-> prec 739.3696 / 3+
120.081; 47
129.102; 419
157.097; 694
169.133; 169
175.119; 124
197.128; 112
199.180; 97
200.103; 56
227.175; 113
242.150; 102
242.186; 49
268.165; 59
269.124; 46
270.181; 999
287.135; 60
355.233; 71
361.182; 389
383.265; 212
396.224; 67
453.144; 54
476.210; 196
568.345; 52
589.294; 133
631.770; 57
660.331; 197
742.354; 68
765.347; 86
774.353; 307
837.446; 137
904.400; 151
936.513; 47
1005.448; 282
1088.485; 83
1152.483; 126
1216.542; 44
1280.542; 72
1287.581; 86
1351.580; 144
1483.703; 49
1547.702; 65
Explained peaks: y1 (175.119); y3 (361.182); y4 (476.210); y5 (589.294); y6 (660.331); y8 (904.400); y9 (1005.448); y10 (1152.483); y11 (1280.542); y12 (1351.580); y14 (1547.702); y14(2+) (774.353); b1 (157.097); b2 (270.181); b3 (383.265); b5 (568.345); y2-NH3 (287.135); y10-CH4SO (1088.485); y11-CH4SO (1216.542); y11-H2O(2+) (631.770); y12-CH4SO (1287.581); y14-CH4SO (1483.703); y14-CH4SO(2+) (742.354); y14-H2O(2+) (765.347); a1 (129.102); a2 (242.186); internal PV-CO (169.133); internal PV (197.128); internal LL-CO (199.180); internal AQ (200.103); internal LL (227.175); internal LQ (242.150); internal PVA (268.165); internal LLQ (355.233); internal PVAQ (396.224)
Interpretation: (+43.01)-ILLQGTPVAQM(+15.99)TEDAIDGER - 0.90
PTMs: carbamylation on the N-terminus and oxidation on M11 | Precursor mass error: +3.6 ppm | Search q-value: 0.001 | Taxon: Bos taurus | Precursor neutral mass: 2215.087 Da

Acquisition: Sample source (organism): Homo sapiens. Conditions of this sample: strain: LX-2; material: hepatic stellate cells (live-cell labeling); comparison: 20 µM DP-PT probe versus 20 µM DP-PT probe plus 100 µM DP. The proteins were cleaved with trypsin. Note that the data were acquired on Q Exactive with HCD fragmentation.